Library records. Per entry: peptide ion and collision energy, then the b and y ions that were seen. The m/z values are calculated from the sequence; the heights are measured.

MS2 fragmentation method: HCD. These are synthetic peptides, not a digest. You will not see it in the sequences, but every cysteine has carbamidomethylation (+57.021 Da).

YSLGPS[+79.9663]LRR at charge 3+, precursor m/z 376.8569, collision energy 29
175.119 100 y1
222.656 26 y3²⁺
251.103 52 b2
331.220 11 y2
383.192 23 y6²⁺
444.304 18 y3
483.250 5 y8²⁺
765.377 7 y6

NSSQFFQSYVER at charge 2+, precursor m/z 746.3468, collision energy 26
175.119 9 y1
202.082 48 b2
289.114 8 b3
304.162 16 y2
403.230 17 y3
417.173 12 b4
464.730 1 y7²⁺
538.264 3 y8²⁺
564.241 17 b5
566.293 17 y4
602.293 6 y9²⁺
645.809 6 y10²⁺
653.325 50 y5
689.325 3 y11²⁺
711.310 5 b6
781.384 59 y6
839.368 3 b7
926.400 2 b8
928.452 98 y7
1075.521 100 y8
1203.579 34 y9
1290.611 27 y10

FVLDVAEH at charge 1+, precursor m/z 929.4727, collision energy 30
156.077 100 y1
247.144 52 b2
285.119 39 y2
356.156 79 y3
455.225 47 y4
475.255 82 b4
570.252 25 y5
574.324 19 b5
645.361 21 b6
683.336 20 y6

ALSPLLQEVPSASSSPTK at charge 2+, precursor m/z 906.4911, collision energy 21
185.128 2 b2
272.160 3 b3
345.213 5 y3
369.213 1 b4
432.245 2 y4
482.297 9 b5
519.277 1 y5
595.381 19 b6
606.309 4 y6
665.846 1 y13²⁺
723.440 9 b7
764.378 2 y8
770.914 100 y15²⁺
814.430 34 y16²⁺
852.483 9 b8
861.431 62 y9
951.551 25 b9
960.500 16 y10
1089.542 19 y11
1217.601 26 y12
1330.685 10 y13
1443.769 2 y14
1467.769 1 b15
1540.822 4 y15

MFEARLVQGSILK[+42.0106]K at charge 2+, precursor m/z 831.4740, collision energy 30
147.113 37 y1
279.116 3 b2
317.218 100 y2
408.159 4 b3
430.302 39 y3
543.386 9 y4
560.284 16 b10²⁺
627.898 28 y11²⁺
635.297 5 b5
687.440 16 y6
692.420 5 y12²⁺
758.421 4 b13²⁺
815.499 13 y7
847.449 26 b7
975.508 25 b8
1027.651 5 y9
1032.530 4 b9
1119.562 29 b10
1232.646 57 b11
1345.730 94 b12
1515.835 35 b13

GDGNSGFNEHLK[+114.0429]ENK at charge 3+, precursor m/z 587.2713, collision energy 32
147.113 15 y1
173.056 46 b2
230.077 11 b3
261.156 33 y2
344.120 6 b4
390.198 17 y3
431.152 6 b5
441.743 15 y6²⁺
506.265 7 y7²⁺
563.286 44 y8²⁺
632.336 38 y4
636.820 45 y9²⁺
665.331 74 y10²⁺
708.847 100 y11²⁺
745.420 36 y5
765.868 18 y12²⁺
794.379 34 y13²⁺
882.479 27 y6
1011.522 13 y7
1125.565 16 y8
1329.655 3 y10

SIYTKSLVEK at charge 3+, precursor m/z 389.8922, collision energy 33
147.113 76 y1
201.123 48 b2
276.155 42 y2
352.221 11 y6²⁺
364.187 3 b3
375.224 33 y3
402.745 19 y7²⁺
484.277 21 y8²⁺
488.308 19 y4
575.340 100 y5
593.329 10 b5
680.361 4 b6
703.435 63 y6
804.483 56 y7
967.546 3 y8

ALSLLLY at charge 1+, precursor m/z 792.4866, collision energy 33
185.128 22 b2
272.160 69 b3
295.165 19 y2
385.245 100 b4
498.329 55 b5

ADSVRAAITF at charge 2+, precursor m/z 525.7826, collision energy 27
166.086 84 y1
187.071 11 b2
267.134 100 y2
274.103 3 b3
336.177 7 b7²⁺
380.218 3 y3
392.719 5 b8²⁺
443.243 21 b9²⁺
529.273 4 b5
600.310 3 b6
671.347 24 b7
678.393 4 y6
777.462 2 y7
784.431 91 b8
864.494 9 y8
885.479 44 b9
979.521 1 y9

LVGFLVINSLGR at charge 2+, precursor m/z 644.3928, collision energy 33
175.119 7 y1
213.160 36 b2
232.140 6 y2
270.181 28 b3
345.224 3 y3
417.250 21 b4
432.257 9 y4
436.272 1 y8²⁺
530.334 7 b5
546.299 25 y5
629.402 3 b6
659.383 65 y6
758.452 74 y7
871.536 61 y8
1018.604 10 y9
1075.626 100 y10
1174.694 4 y11